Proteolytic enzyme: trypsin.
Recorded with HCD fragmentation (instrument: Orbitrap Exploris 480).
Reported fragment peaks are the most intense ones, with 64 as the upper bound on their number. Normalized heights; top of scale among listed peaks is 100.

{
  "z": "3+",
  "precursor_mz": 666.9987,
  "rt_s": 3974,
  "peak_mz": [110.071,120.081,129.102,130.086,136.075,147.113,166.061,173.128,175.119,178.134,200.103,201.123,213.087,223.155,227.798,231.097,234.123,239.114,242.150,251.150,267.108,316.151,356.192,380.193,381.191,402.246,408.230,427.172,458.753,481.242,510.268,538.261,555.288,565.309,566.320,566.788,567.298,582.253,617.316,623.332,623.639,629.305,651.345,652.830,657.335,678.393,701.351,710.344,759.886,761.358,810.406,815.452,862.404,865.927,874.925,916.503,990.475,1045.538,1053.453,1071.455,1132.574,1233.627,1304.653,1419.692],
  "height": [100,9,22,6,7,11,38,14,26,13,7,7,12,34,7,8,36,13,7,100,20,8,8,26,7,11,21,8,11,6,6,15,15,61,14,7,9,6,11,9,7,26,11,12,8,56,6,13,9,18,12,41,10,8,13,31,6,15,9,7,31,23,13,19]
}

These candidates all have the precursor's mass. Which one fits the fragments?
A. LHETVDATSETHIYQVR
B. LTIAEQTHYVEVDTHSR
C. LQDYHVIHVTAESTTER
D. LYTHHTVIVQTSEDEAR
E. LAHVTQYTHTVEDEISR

It is A, LHETVDATSETHIYQVR.

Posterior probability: 99%
What each peak is:
* 110.071 = immonium H
* 136.075 = immonium Y
* 173.128 = int(TV-CO)
* 175.119 = y1
* 201.123 = int(TV)
* 213.087 = int(ET-H2O)
* 223.155 = a2
* 231.097 = int(ET)
* 239.114 = int(TH)
* 251.150 = b2
* 267.108 = int(HE)
* 316.151 = int(TVD)
* 380.193 = b3
* 402.246 = y3
* 408.230 = y6²⁺
* 458.753 = y7²⁺
* 481.242 = b4
* 565.309 = y4
* 566.788 = y9²⁺
* 617.316 = y10²⁺
* 629.305 = y16³⁺
* 652.830 = y11²⁺
* 678.393 = y5
* 710.344 = y12²⁺
* 759.886 = y13²⁺
* 810.406 = y14²⁺
* 815.452 = y6
* 865.927 = y15-H2O²⁺
* 874.925 = y15²⁺
* 916.503 = y7
* 1045.538 = y8
* 1132.574 = y9
* 1233.627 = y10
* 1304.653 = y11
* 1419.692 = y12